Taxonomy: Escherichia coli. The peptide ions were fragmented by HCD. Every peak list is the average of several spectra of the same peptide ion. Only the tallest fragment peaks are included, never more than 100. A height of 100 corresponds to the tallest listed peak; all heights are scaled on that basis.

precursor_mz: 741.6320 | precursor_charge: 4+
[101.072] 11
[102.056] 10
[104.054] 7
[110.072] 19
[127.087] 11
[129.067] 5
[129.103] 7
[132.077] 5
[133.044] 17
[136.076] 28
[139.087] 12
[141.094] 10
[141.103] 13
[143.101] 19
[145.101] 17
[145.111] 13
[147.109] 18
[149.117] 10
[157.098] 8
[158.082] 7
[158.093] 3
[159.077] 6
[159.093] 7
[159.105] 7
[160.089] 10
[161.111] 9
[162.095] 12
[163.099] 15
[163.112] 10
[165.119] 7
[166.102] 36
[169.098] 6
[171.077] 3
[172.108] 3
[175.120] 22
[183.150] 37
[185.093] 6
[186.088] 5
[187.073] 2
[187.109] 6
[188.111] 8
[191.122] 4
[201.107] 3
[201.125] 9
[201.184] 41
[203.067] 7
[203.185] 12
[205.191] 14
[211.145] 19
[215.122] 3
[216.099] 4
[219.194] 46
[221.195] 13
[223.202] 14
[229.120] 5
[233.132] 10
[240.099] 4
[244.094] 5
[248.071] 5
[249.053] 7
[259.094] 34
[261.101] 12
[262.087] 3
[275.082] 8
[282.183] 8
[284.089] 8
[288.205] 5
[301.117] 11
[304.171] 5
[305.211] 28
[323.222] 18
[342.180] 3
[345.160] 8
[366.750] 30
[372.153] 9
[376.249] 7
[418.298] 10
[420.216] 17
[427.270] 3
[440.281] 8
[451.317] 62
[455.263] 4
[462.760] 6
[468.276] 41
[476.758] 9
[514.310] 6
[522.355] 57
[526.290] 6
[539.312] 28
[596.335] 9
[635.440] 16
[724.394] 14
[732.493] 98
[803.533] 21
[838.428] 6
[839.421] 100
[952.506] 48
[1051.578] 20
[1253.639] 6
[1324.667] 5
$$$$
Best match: [iTRAQ8plex]-YAGQDIVSN[Deamidated]ASC[Carbamidomethyl]TTNC[Carbamidomethyl]LAPLAK[iTRAQ8plex]
Confidence: 0.90
Next best: [iTRAQ8plex]-YAGQDIVSNASC[Carbamidomethyl]TTN[Deamidated]C[Carbamidomethyl]LAPLAK[iTRAQ8plex] - 0.05
Localization is not certain.
Calculated mass: 2962.4990 Da; Matched intensity: 46%; Bond coverage: 14 of 21; Source protein: Glyceraldehyde-3-phosphate dehydrogenase A (gapA, P0A9B2); Position in protein: 139-160
Assignments for the first candidate:
  101.07 Imm-Q
  133.04 Imm-C(cam)
  136.08 Imm-Y
  282.18 internal LAP
  301.12 internal GQD
  305.21 intact tag
  345.16 internal C[Carbamidomethyl]LA
  366.75 y4²⁺
  372.15 internal AGQD
  440.28 a1
  451.32 y1
  468.28 b1
  522.36 y2
  539.31 b2
  596.34 b3
  635.44 y3
  724.39 b4
  732.49 y4
  803.53 y5
  839.42 b5
  952.51 b6
  1051.58 b7
  1253.64 b9
  1324.67 b10